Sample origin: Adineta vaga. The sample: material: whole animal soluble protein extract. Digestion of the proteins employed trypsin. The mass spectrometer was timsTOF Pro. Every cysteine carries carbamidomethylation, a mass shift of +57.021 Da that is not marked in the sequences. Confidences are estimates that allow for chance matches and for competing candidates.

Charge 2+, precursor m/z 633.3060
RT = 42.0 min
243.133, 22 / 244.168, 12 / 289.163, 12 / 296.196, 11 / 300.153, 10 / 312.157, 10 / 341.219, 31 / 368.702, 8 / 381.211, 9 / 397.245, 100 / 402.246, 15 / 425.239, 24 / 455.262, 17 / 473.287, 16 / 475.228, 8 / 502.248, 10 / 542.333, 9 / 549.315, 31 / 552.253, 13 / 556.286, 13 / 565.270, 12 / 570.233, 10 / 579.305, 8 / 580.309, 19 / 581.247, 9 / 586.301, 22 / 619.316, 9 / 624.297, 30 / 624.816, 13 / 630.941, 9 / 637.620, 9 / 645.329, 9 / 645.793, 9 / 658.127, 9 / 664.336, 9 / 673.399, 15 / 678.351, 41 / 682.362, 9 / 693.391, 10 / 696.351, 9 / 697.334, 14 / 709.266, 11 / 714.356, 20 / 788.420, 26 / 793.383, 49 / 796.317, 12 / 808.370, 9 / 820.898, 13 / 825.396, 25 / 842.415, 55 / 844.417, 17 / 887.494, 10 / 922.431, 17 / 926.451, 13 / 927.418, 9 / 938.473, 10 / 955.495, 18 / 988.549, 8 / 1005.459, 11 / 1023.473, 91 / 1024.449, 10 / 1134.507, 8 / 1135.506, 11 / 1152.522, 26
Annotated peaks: 289.163 is y(2) | 402.246 is y(3) | 549.315 is y(4) | 678.351 is y(5) | 922.431 is y(7) | 1023.473 is y(8) | 1152.522 is y(9) | 243.133 is b(2) | 1005.459 is y(8)-18 | 1134.507 is y(9)-18 | 1135.506 is y(9)-17 | 570.233 is b(5)-18 | 624.297 is parent-18^2+
Proposed sequence: LETDEEFLNR
Reliability: 0.95
Elemental formula: C54H84N14O21
Theoretical neutral mass: 1264.5935 Da
Source protein: mRNA export factor GLE1 (QVE165_LOCUS9110, A0A813Z6T6)
Measured neutral mass: 1264.597 Da